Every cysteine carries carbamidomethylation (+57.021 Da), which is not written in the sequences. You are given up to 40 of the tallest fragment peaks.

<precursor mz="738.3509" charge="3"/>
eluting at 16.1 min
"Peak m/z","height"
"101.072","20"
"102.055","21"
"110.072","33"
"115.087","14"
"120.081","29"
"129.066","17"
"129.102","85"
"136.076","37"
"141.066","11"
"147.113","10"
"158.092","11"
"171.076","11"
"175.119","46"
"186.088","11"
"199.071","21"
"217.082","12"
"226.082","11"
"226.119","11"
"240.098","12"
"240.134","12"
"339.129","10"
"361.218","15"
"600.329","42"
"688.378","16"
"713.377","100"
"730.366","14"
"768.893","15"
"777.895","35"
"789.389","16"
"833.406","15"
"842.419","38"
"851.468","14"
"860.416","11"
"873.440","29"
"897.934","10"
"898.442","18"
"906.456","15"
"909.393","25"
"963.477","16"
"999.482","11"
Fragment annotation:
y1: 175.119
y3: 361.218
y8: 873.440
y11^2: 600.329
y13^2: 713.377
y14^2: 777.895
y15^2: 842.419
y16^2: 906.456
y17^2: 963.477
b2: 217.082
y1-NH3: 158.092
y14-H2O^2: 768.893
y15-H2O^2: 833.406
y16-NH3^2: 897.934
b2-H2O: 199.071
a1: 102.055
internal AN: 186.088
imm. Q: 101.072
y16-NH3^2+i: 898.442
Likeliest peptide: ESANQEEPEARVPAQSESVR (almost certain, 99%)
Theoretical neutral mass: 2212.0356 Da | Precursor mass error: -2.1 ppm | Matched intensity: 55% | Protein: Vasodilator-stimulated phosphoprotein (VASP, P50552) | Residues: 288-307 | Observed mass: 2212.031 Da | Order not shown by the fragments: E1-S2, P8-E9, A10-V12, P13-E17, S18-V19

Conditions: The sample was taken from Homo sapiens. Conditions of this sample: material: peripheral blood mononuclear cells; treatment: untreated control; extract: nuclear proteins; method: Q Exactive LC-MS/MS. For these spectra the fragmentation method was HCD.